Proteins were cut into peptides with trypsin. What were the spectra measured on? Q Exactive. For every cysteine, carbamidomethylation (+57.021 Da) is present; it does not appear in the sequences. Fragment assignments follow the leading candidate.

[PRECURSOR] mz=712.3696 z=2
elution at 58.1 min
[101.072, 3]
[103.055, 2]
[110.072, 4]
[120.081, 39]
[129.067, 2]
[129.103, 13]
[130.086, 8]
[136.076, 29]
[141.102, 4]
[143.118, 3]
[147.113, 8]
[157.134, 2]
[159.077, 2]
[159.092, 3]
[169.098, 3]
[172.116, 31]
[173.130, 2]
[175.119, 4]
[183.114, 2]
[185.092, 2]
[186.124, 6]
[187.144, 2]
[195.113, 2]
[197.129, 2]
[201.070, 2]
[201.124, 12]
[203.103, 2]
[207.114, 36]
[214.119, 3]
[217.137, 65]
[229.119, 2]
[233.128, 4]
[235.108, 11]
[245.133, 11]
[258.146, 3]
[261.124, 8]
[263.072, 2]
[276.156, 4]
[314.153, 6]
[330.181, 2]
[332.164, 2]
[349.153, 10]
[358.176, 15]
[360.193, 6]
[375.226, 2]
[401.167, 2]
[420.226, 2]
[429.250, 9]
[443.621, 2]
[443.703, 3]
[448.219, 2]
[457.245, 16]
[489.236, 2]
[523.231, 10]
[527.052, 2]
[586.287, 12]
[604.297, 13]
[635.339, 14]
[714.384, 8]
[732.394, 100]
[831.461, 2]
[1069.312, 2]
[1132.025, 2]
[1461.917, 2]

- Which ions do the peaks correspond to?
  147.113 is y1 | 276.156 is y2 | 375.226 is y3 | 635.339 is y5 | 732.394 is y6 | 831.461 is y7 | 245.133 is b2 | 332.164 is b3 | 129.103 is y1-18 | 130.086 is y1-17 | 258.146 is y2-18 | 714.384 is y6-18 | 314.153 is b3-18 | 217.137 is a2 | 173.130 is IS-28 internal | 183.114 is IS-18 internal | 186.124 is NV-28 internal | 195.113 is PP internal | 197.129 is VP internal | 201.124 is IS internal | 207.114 is SF-28 internal | 214.119 is NV internal | 229.119 is VE internal | 233.128 is PY-28 internal | 235.108 is SF internal | 261.124 is PY internal | 349.153 is SFN internal | 358.176 is PPY internal | 360.193 is PYV internal | 448.219 is SFNV internal | 457.245 is VPPY internal | 489.236 is PYVE internal | 586.287 is PPYVE internal | 120.081 is immonium F | 136.076 is immonium Y

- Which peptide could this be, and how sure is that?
  MISFNVPPYVEK
Confidence in the match: 0.99

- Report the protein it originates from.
  TDP-4-keto-6-deoxy-D-glucose transaminase (HMPREF9195_00279, A0AA87NRI5, Treponema medium), residues 1 to 12.

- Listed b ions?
  b2 and b3.

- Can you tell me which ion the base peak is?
  The peak at m/z 732.394 belongs to y6, i.e. the last 6 residues (PPYVEK), charge 1+.